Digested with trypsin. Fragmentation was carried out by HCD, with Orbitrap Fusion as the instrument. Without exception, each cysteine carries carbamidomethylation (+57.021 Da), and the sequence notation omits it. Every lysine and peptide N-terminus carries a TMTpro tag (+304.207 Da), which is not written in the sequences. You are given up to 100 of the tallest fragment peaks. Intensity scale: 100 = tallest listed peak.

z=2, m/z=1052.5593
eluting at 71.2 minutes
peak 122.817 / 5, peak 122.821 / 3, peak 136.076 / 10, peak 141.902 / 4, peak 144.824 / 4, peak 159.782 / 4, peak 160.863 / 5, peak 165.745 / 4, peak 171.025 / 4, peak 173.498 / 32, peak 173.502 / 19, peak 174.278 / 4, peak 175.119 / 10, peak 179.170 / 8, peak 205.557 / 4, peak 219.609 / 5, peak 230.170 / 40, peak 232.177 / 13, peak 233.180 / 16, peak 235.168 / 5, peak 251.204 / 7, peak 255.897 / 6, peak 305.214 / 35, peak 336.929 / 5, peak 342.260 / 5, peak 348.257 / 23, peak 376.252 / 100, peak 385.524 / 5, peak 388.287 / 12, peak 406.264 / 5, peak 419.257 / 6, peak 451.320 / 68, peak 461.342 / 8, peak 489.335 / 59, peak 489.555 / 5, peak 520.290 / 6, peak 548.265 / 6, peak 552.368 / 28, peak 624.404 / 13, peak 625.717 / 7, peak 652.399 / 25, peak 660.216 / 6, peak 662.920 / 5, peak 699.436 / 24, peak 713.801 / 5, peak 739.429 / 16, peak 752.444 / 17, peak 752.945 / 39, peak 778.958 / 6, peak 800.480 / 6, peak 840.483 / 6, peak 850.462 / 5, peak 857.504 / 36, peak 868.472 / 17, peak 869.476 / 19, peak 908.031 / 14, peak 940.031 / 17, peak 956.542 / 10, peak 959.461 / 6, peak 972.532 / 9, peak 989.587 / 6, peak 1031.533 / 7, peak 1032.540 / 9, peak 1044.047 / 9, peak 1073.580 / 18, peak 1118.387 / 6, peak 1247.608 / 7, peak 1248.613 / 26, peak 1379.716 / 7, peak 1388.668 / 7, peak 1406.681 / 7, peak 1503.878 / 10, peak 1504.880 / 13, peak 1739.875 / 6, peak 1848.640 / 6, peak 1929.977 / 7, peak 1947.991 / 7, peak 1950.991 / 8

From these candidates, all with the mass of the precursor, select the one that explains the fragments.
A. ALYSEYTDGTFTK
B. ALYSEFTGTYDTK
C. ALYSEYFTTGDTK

Pick A, ALYSEYTDGTFTK. Ion matches (b and y): 14 for A, 7 for B and 9 for C.

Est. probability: 99%
Fragment assignments: 376.252 b1+; 451.320 y1+; 489.335 b2+; 857.504 y5+; 305.214 intact tag; 552.368 y2+; 652.399 b3+; 699.436 y3+; 348.257 a1+; 869.476 b5+ iso1; 1073.580 y7+; 868.472 b5+; 739.429 b4+; 624.404 a3+; 136.076 imm. Y; 1044.047 parent-NH3++; 972.532 y6+; 1032.540 b6+ iso1; 461.342 a2+; 1031.533 b6+; 1247.608 b8+; 800.480 y4+; 840.483 y5-NH3+; 850.462 b5-H2O+